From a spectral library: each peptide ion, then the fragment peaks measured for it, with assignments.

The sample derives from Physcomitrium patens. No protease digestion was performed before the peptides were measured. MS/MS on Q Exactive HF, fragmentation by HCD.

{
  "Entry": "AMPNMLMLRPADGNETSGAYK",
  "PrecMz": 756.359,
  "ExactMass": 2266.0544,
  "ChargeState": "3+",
  "peak_list": [[162.076, 0.050], [167.081, 0.037], [175.090, 0.294, "a2"], [177.086, 0.021], [178.196, 0.040], [178.205, 0.058], [184.108, 0.028, "int PN-CO"], [187.108, 0.022], [201.124, 0.022], [203.085, 0.093, "b2"], [212.103, 0.339, "int PN"], [310.176, 0.099, "y2"], [315.148, 0.034], [325.186, 0.020], [326.118, 0.036], [328.151, 0.035], [343.144, 0.203, "int MPN"], [392.232, 0.021], [411.206, 0.079], [428.233, 0.038], [428.731, 0.076], [438.238, 0.021, "y4"], [439.202, 0.050], [456.228, 0.075, "int PNML"], [469.224, 0.019], [525.266, 0.027, "y5"], [553.304, 0.039], [570.238, 0.019], [570.290, 0.028], [592.736, 0.020], [605.273, 0.037, "y12^2"], [626.315, 0.081, "y6"], [682.998, 0.045], [683.325, 0.212, "y13^2"], [689.001, 0.898, "y19^3"], [732.681, 0.033, "y20^3"], [733.351, 0.031], [733.833, 0.020], [737.823, 0.026], [738.822, 0.030], [739.867, 0.243, "y14^2"], [785.920, 0.022], [796.380, 0.021, "y15-H2O^2"], [805.387, 0.550, "y15^2"], [818.372, 0.021], [834.398, 0.020], [856.455, 0.046], [861.929, 0.477, "y16^2"], [878.410, 0.033], [890.036, 0.020], [918.940, 0.024, "y17-NH3^2"], [926.423, 0.147, "y9"], [927.447, 0.528, "y17^2"], [939.479, 0.041], [960.442, 0.029], [967.455, 0.036], [975.962, 0.061, "y18-NH3^2"], [984.470, 0.477, "y18^2"], [989.955, 0.084], [1024.479, 0.047, "y19-NH3^2"], [1032.996, 1.000, "y19^2"], [1033.368, 0.029], [1139.568, 0.053], [1209.536, 0.110, "y12"]]
}
Reliability: 0.99

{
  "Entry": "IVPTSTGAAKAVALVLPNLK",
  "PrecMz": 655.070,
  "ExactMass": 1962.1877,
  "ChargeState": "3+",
  "peak_list": [[171.113, 0.100, "int AV"], [178.195, 0.084], [178.205, 0.213], [185.045, 0.054], [185.165, 0.445, "a2"], [199.108, 0.083, "int PT"], [212.103, 0.034, "int PN"], [213.160, 0.206, "b2"], [221.066, 0.055], [309.156, 0.040], [325.188, 0.041, "int LPN"], [334.202, 0.036], [350.196, 0.036], [352.212, 0.046], [384.207, 0.034], [393.212, 0.061], [398.217, 0.077], [400.233, 0.089], [402.249, 0.043], [408.225, 0.034], [414.213, 0.040], [416.228, 0.239], [418.244, 0.224], [420.259, 0.126], [428.748, 0.044], [434.239, 0.116], [442.205, 0.054], [442.746, 0.059], [455.162, 0.066], [455.324, 0.039], [464.267, 0.039], [471.293, 0.435, "y4"], [515.247, 0.039, "int PTSTGA"], [520.809, 0.055], [534.806, 0.082], [572.349, 0.040], [578.346, 0.038], [584.352, 0.332, "y18^3"], [584.687, 0.396, "y18^3+i"], [584.842, 0.038], [586.283, 0.075], [668.362, 0.049], [682.936, 0.045, "y14^2"], [683.444, 0.236, "y6"], [714.379, 0.060], [733.459, 0.059, "y15^2"], [776.975, 0.262, "y16^2"], [785.415, 0.067], [796.529, 0.139, "y7"], [827.498, 0.198, "y17^2"], [832.486, 0.056], [854.422, 0.033], [867.565, 0.211, "y8"], [868.023, 0.038], [876.025, 1.000, "y18^2"], [884.483, 0.070], [955.518, 0.054], [966.634, 0.104, "y9"], [1037.670, 0.109, "y10"], [1068.604, 0.048], [1167.671, 0.060, "b13"], [1236.800, 0.033, "y12"], [1278.652, 0.033], [1280.755, 0.110, "b14"]]
}
Reliability: 0.99

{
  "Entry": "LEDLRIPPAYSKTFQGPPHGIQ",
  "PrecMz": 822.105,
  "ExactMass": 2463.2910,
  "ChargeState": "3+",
  "peak_list": [[162.076, 0.300], [168.066, 0.302], [178.199, 0.751], [186.076, 0.253], [204.087, 0.357], [216.134, 0.106], [219.086, 0.754], [226.155, 0.105], [336.217, 0.127], [356.119, 0.305], [376.233, 0.218], [380.696, 0.292], [384.239, 0.096], [402.249, 0.303], [404.265, 0.148], [416.214, 0.327], [420.260, 0.241], [538.289, 0.170], [559.307, 0.223], [566.319, 0.116], [575.316, 0.811], [582.314, 0.132], [627.343, 0.091, "b5"], [628.344, 0.092, "b11^2"], [646.354, 1.000], [648.349, 0.241, "y6"], [703.056, 0.216, "y19^3"], [705.369, 0.424, "y7"], [707.379, 0.097], [716.718, 0.129], [722.369, 0.090], [735.720, 0.282], [740.431, 0.223, "b6"], [742.913, 0.119, "b13^2"], [760.385, 0.356], [764.088, 0.157], [773.419, 0.090], [778.396, 0.293], [781.745, 0.091], [815.189, 0.124], [816.432, 0.253], [831.424, 0.146], [849.435, 0.137], [880.473, 0.107, "b15^2"], [908.989, 0.109, "b16^2"], [912.441, 0.105], [936.486, 0.090], [963.466, 0.430, "y9-NH3"], [968.976, 0.118], [980.496, 0.225, "y9"], [1005.576, 0.126, "b9"], [1021.502, 0.604], [1022.002, 0.836], [1074.564, 0.225, "b19^2"], [1075.081, 0.101], [1081.544, 0.250, "y10"], [1125.522, 0.278], [1146.542, 0.105], [1159.620, 0.100, "b21^2"], [1168.638, 0.194, "b10"], [1255.668, 0.104, "b11"], [1321.631, 0.141], [1430.683, 0.089], [1512.711, 0.100]]
}
Reliability: 0.99

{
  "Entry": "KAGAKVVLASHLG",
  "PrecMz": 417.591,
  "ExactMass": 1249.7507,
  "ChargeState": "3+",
  "peak_list": [[120.081, 0.163, "b3-H2O^2"], [129.102, 1.000], [130.086, 0.072], [136.076, 0.315], [155.118, 0.075], [159.076, 0.072], [171.149, 0.111], [178.203, 0.155], [185.165, 0.102], [189.124, 0.105, "y2"], [200.140, 0.110, "b2"], [225.098, 0.125], [247.213, 0.181], [249.160, 0.204], [255.674, 0.137], [260.666, 0.175], [264.187, 0.123], [269.671, 0.112, "b6-NH3^2"], [275.208, 0.072], [278.126, 0.072, "int ASH-H2O"], [278.185, 0.108, "b6^2"], [296.136, 0.219, "int ASH"], [305.208, 0.152], [311.172, 0.099, "b4-NH3"], [313.721, 0.257], [326.183, 0.230, "y3"], [328.199, 0.180, "b4"], [338.183, 0.094, "int SHL"], [345.554, 0.097], [356.230, 0.098, "int GAKV"], [370.264, 0.141], [373.150, 0.106], [376.148, 0.072], [381.225, 0.111], [385.275, 0.119], [409.220, 0.370, "int LASH"], [409.257, 0.131], [413.215, 0.170, "y4"], [414.236, 0.172], [427.267, 0.180], [439.268, 0.077, "b5-NH3"], [450.786, 0.103], [456.294, 0.313, "b5"], [457.251, 0.091], [480.294, 0.072], [484.253, 0.343, "y5"], [494.310, 0.100], [508.636, 0.143], [513.304, 0.142], [517.828, 0.095], [522.306, 0.184], [524.781, 0.224], [537.353, 0.165, "b6-H2O"], [555.364, 0.138, "b6"], [556.321, 0.268], [561.834, 0.098, "y12^2"], [570.824, 0.092], [575.305, 0.132], [597.337, 0.481, "y6"], [621.373, 0.101], [644.410, 0.075], [696.404, 0.210, "y7"], [797.490, 0.103], [925.583, 0.095, "b10"]]
}
Reliability: 0.99

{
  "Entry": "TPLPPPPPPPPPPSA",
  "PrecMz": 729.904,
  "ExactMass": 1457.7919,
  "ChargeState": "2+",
  "peak_list": [[126.055, 0.044], [129.102, 0.062], [130.050, 0.022], [136.076, 0.071], [138.055, 0.050], [147.076, 0.041], [148.085, 0.027], [148.093, 0.048], [148.102, 0.057], [148.110, 0.029], [168.066, 0.028], [169.133, 0.033], [171.113, 0.024, "a2"], [178.204, 0.057], [195.113, 0.027], [199.108, 0.028, "b2"], [201.124, 0.024], [202.108, 0.032], [204.087, 0.030], [246.134, 0.029], [274.140, 0.072, "y3"], [284.186, 0.055], [292.166, 0.071, "int PPP"], [302.179, 0.060], [312.192, 0.028, "b3"], [340.692, 0.099], [350.706, 0.604], [353.182, 0.058, "y4-H2O"], [371.193, 0.428, "y4"], [389.219, 0.077, "int PPPP"], [397.235, 0.022], [399.232, 1.000], [409.245, 0.023, "b4"], [447.759, 0.775], [458.279, 0.034], [463.204, 0.032], [468.246, 0.360, "y5"], [485.285, 0.025], [496.285, 0.251], [506.298, 0.031, "b5"], [529.316, 0.043], [544.810, 0.032], [555.329, 0.030], [565.300, 0.176, "y6"], [575.356, 0.024, "a6"], [587.318, 0.038], [603.352, 0.073, "b6"], [652.383, 0.035], [662.352, 0.079, "y7"], [672.408, 0.037, "a7"], [700.403, 0.071, "b7"], [759.404, 0.043, "y8"], [769.462, 0.036, "a8"], [777.431, 0.029], [781.424, 0.033], [797.457, 0.124, "b8"], [856.461, 0.026, "y9"], [866.514, 0.027, "a9"], [894.509, 0.108, "b9"], [956.035, 0.026], [963.568, 0.031, "a10"], [991.561, 0.078, "b10"], [1060.620, 0.036, "a11"], [1088.617, 0.045, "b11"]]
}
Reliability: 0.98

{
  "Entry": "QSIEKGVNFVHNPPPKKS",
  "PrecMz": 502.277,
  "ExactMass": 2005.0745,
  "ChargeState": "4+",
  "peak_list": [[178.201, 0.113], [216.098, 0.048, "b2"], [226.155, 0.076, "int PK"], [234.145, 0.162, "y2"], [240.134, 0.077], [245.077, 0.049], [252.109, 0.098, "int HN"], [284.161, 0.054], [299.062, 0.075], [327.203, 0.339, "y6^2"], [384.223, 0.082, "y7^2"], [407.884, 0.129], [420.261, 0.114, "int PPPK"], [440.218, 0.051, "b4-H2O"], [445.899, 0.487], [451.303, 0.062, "int PPKK"], [452.754, 0.191, "y8^2"], [459.293, 0.122, "y4"], [467.508, 0.061], [471.513, 0.111], [471.764, 0.106], [478.250, 0.076], [489.511, 0.048], [493.268, 0.052], [493.519, 0.190], [493.767, 0.350], [494.017, 0.273], [497.774, 0.514, "p-H2O^4"], [498.024, 1.000, "p-NH3^4"], [498.274, 0.554, "p-NH3^4+i"], [516.961, 0.070, "y14^3"], [517.294, 0.078, "y14^3+i"], [548.357, 0.145, "int PPPKK"], [553.971, 0.126], [556.346, 0.227, "y5"], [559.975, 0.097, "y15^3"], [560.309, 0.125, "y15^3+i"], [575.823, 0.112, "y10^2"], [580.819, 0.055], [597.326, 0.048], [597.671, 0.097, "y16^3"], [608.305, 0.067], [611.323, 0.235, "b11-H2O^2"], [620.331, 0.054, "b11^2"], [626.316, 0.155, "b6-NH3"], [626.680, 0.107, "y17^3"], [628.679, 0.064], [632.845, 0.194, "y11^2"], [634.682, 0.052], [638.331, 0.052], [640.813, 0.048], [653.399, 0.653, "y6"], [663.691, 0.082], [664.026, 0.114], [668.345, 0.169, "b12-H2O^2"], [668.841, 0.248, "b12-NH3^2"], [710.890, 0.097, "y13^2"], [725.384, 0.090, "b7-NH3"], [757.425, 0.054], [758.431, 0.088], [767.443, 0.098, "y7"], [774.939, 0.049, "y14^2"], [839.429, 0.091, "b8-NH3"], [1085.573, 0.049, "b10-NH3"]]
}
Reliability: 0.99